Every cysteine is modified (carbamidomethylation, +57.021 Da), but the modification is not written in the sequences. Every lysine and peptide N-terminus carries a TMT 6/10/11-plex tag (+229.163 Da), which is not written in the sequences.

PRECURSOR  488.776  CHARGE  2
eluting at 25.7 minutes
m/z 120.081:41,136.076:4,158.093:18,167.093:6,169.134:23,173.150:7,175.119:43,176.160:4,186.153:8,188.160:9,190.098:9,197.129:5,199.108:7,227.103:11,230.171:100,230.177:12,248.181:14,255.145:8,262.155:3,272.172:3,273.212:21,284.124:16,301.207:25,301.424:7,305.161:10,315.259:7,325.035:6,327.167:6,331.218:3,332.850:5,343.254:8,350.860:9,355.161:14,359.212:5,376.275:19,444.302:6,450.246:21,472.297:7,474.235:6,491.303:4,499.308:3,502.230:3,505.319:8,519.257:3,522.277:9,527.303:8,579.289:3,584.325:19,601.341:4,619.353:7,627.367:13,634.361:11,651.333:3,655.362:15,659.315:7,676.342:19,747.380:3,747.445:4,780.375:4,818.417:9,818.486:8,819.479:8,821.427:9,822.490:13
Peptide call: APEGAFR
Probability: 0.99
Runners-up: none
Molecular formula: C41[13C]4H70N11[15N]O12
Calculated monoisotopic mass: 975.5341 Da
Intensity explained: 54%
Bonds covered: 6 of 6
Source protein: BMS1 homolog, ribosome assembly protein (Yeast) (Bms1, Q6PGF5)
Taxon: Mus musculus
Precursor neutral mass: 975.537 Da
Assignments: 120.08 imm(F), 158.09 y1-NH3, 175.12 y1, 230.17 tag ion, 273.21 a1, 284.12 internal PEG, 301.21 b1, 305.16 y2-NH3, 355.16 internal PEGA, 450.25 y4, 499.31 a3, 502.23 internal PEGAF, 527.30 b3, 579.29 y5, 584.33 b4, 627.37 a5, 655.36 b5, 659.32 y6-NH3, 676.34 y6

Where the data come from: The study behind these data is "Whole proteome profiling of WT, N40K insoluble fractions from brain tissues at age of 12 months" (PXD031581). The biological source of the sample is Mus musculus. Sample conditions: run type: fraction series; material: hippocampus; time: 12 months of age; extract: RIPA-insoluble fraction (8 M urea, 2% SDS); tmt mix: wild type and N40K transgenic; fraction: 35. Digestion enzyme: trypsin. The mass spectrometer used was Q Exactive HF, with HCD as the fragmentation method.